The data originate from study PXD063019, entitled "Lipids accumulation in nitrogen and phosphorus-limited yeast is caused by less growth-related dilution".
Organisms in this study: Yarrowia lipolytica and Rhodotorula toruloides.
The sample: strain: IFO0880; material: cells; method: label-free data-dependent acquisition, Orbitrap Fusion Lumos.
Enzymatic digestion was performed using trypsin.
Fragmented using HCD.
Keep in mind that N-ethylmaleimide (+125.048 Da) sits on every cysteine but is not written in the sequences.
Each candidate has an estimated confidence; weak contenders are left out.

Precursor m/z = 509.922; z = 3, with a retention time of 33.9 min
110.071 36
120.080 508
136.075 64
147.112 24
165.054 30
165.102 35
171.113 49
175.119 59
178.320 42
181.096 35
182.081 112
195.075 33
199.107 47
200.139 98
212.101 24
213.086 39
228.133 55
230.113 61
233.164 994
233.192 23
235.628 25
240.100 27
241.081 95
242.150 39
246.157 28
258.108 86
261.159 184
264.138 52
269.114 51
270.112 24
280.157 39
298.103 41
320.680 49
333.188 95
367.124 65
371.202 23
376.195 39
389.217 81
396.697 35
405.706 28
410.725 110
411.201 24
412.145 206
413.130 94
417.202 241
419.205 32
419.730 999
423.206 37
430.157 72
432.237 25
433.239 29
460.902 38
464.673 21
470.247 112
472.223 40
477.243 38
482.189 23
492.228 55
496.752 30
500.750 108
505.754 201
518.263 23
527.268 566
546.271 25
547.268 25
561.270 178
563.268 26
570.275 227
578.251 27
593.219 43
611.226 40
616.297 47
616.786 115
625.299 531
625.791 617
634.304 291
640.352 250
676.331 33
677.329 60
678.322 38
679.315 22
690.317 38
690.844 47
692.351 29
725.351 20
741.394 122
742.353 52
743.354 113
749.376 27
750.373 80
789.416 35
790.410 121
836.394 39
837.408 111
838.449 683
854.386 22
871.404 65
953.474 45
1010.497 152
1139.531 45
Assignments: 175.119 (y1 +R), 246.157 (y2 +A), 333.188 (y3 +S), 470.247 (y4 +H), 235.628 (y4++), 527.268 (y5 +G), 264.138 (y5++), 640.352 (y6 +I), 320.680 (y6++), 741.394 (y7 +T), 371.202 (y7++), 838.449 (y8 +P), 419.730 (y8++), 953.474 (y9 +D), 477.243 (y9++), 1010.497 (y10 +G), 505.754 (y10++), 570.275 (y11++ +E), 634.304 (y12++ +Q), 423.206 (y12+++), 690.844 (y13++ +I), 460.902 (y13+++), 261.159 (b2 +FI), 389.217 (b3 +Q), 518.263 (b4 +E), 677.329 (b13++), 410.725 (y8-H2O++), 496.752 (y10-H2O++), 561.270 (y11-H2O++), 625.299 (y12-H2O++), 625.791 (y12-NH3++), 233.164 (a2), 171.113 (internal IG), 181.096 (internal PT-H2O), 199.107 (internal PT), 213.086 (internal DP), 230.113 (internal QE-CO), 240.100 (internal QE-H2O), 242.150 (internal IQ), 258.108 (internal QE), 430.157 (internal QEGD), 110.071 (H immonium), 120.080 (F immonium)
Leading candidate: FIQEGDPTIGHSAR (99%)
Elemental formula: C66H102N20O22; Calculated mass: 1526.7478 Da; Matched intensity: 72%; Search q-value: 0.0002; Neutral mass: 1526.744 Da